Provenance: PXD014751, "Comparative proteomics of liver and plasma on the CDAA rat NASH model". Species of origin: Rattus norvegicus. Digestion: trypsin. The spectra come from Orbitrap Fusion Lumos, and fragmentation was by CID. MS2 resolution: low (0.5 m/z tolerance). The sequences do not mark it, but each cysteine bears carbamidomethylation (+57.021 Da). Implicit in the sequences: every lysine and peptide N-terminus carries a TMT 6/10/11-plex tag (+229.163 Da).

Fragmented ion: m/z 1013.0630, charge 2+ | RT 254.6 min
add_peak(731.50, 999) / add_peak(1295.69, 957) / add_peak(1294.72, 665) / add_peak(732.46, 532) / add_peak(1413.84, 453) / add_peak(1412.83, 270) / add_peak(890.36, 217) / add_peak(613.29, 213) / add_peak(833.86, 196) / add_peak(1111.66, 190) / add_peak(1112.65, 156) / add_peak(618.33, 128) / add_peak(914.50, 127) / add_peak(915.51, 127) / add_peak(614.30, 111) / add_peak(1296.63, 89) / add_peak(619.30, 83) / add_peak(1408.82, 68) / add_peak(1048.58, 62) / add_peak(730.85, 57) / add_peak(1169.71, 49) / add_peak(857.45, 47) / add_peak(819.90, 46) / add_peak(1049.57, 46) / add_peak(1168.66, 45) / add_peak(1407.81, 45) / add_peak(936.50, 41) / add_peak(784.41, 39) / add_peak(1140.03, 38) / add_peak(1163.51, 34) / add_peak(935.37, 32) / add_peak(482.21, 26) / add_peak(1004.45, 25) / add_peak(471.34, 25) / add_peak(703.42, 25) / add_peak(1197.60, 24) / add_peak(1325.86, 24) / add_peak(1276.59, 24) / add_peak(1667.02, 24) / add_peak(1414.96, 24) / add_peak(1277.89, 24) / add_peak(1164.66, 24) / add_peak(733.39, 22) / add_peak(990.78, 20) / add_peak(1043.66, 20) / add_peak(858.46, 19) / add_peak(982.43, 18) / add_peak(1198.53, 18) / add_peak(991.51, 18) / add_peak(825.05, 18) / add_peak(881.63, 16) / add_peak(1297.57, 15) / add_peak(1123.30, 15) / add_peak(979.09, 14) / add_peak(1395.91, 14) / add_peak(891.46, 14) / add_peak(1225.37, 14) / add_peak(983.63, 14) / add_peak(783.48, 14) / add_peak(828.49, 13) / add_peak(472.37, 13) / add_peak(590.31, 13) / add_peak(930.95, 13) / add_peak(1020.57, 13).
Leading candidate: GALFLPPGEGPFPGVIDL [highly likely]
Formula: C95[13C]4H150N19[15N]O25
Mass error: -3.5 ppm
Explained intensity: 55%
Bond coverage: 8 of 17
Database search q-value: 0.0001
Organism: Rattus norvegicus
Cleavage: one end was not made by the enzyme
Stretches of unproven order: G1-L3, P7-G8, P11-F12, P13-L18
Peak identities:
613.29: y6
857.45: y8
914.50: y9
1043.66: y10
1197.60: y12
1294.72: y13
1407.81: y14
471.34: b3
618.33: b4
731.50: b5
828.49: b6
1111.66: b9
1168.66: b10
1412.83: b12
1276.59: y13-H2O
703.42: a5
614.30: y6+i
732.46: b5+i
858.46: y8+i
1112.65: b9+i
1198.53: y12+i